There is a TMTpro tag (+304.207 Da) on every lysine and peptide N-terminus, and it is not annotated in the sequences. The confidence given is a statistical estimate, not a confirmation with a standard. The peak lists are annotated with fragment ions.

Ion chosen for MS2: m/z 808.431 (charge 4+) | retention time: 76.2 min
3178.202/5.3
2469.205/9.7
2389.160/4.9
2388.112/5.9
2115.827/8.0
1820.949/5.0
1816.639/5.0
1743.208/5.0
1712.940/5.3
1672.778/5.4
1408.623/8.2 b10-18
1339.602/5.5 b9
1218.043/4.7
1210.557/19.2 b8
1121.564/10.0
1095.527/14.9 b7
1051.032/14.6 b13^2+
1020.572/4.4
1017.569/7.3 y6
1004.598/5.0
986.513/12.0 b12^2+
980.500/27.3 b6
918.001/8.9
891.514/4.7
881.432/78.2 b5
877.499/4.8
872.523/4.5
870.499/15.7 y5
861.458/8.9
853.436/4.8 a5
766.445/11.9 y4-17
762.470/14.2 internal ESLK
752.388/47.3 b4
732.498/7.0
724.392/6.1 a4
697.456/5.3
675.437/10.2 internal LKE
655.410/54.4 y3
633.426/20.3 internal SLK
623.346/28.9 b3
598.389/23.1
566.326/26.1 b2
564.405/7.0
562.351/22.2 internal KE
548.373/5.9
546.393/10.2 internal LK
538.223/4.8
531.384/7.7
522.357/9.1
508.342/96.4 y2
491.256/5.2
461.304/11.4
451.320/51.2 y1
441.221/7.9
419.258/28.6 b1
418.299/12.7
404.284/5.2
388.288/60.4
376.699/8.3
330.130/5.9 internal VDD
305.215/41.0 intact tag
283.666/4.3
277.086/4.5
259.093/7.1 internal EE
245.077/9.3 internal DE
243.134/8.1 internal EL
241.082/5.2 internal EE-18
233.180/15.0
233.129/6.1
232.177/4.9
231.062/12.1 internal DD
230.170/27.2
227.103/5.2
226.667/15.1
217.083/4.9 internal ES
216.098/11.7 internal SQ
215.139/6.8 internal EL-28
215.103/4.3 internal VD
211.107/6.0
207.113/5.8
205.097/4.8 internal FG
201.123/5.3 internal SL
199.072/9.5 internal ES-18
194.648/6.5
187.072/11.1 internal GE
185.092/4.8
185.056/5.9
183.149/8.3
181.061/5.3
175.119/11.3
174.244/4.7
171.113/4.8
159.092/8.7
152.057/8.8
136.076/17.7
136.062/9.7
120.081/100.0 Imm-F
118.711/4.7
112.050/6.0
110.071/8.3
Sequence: NFGEEVDDESLKELFSQFGK 0.99
Modified residues: only the fixed ones
Formula: C127[13C]21H227N27[15N]6O46
Theoretical neutral mass: 3229.6965 Da
Protein: Polyadenylate-binding protein 4 (PABPC4, Q13310)
Stretches of unproven order: S10-K12, S16-Q17

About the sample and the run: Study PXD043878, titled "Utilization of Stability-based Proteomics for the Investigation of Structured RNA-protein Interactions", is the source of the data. The biological material was derived from Homo sapiens. LNCaP nuclear lysates treated with RNA ligands; SPROX, TPP or triple helix pulldown; iFASP digestion, TMT 16-plex labelling, offline C18 cleanup; LC-MS/MS on Orbitrap Exploris 480. Experimental condition: strain: LNCaP; material: nuclear lysate. The peptides come from proteins digested with trypsin. Fragmentation: HCD; instrument: Orbitrap Exploris 480.